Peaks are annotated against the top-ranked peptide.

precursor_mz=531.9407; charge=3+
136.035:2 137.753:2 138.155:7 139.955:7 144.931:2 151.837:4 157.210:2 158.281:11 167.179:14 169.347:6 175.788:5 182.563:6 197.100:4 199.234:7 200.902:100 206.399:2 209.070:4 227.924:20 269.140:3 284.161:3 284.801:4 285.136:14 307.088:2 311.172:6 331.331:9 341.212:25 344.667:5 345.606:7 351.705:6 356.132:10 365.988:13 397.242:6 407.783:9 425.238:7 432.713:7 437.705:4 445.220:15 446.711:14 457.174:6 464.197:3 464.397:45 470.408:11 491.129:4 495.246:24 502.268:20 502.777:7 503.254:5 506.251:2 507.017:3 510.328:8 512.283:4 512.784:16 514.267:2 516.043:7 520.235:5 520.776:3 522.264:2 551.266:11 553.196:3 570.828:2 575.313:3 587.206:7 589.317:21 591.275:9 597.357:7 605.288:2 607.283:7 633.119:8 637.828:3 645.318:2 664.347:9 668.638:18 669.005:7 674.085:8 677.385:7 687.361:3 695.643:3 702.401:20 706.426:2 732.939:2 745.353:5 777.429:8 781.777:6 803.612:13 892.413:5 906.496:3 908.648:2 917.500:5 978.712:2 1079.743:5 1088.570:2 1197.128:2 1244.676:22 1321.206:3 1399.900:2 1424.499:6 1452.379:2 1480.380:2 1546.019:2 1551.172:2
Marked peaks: y5 (589.32); y6 +I (702.40); y6++ (351.71); y7++ +F (425.24); y8 +G (906.50); b5 (591.28); b6++ +P (344.67); b7 +G (745.35); b8 +F (892.41); b8++ (446.71); b9++ +I (503.25); b8-H2O++ (437.71)
What it could be:
#1 AKDEFPGFIDDLVK, 90%
Share of listed intensity explained: 13% | Cleavages seen: 5 of 13 | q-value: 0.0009 | Organism: Bombyx mori | Observed mass: 1592.800 Da

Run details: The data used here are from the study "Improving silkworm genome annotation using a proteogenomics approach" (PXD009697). This sample is of Bombyx mori origin. Digestion of the proteins employed trypsin. The peptides were measured on LTQ Orbitrap.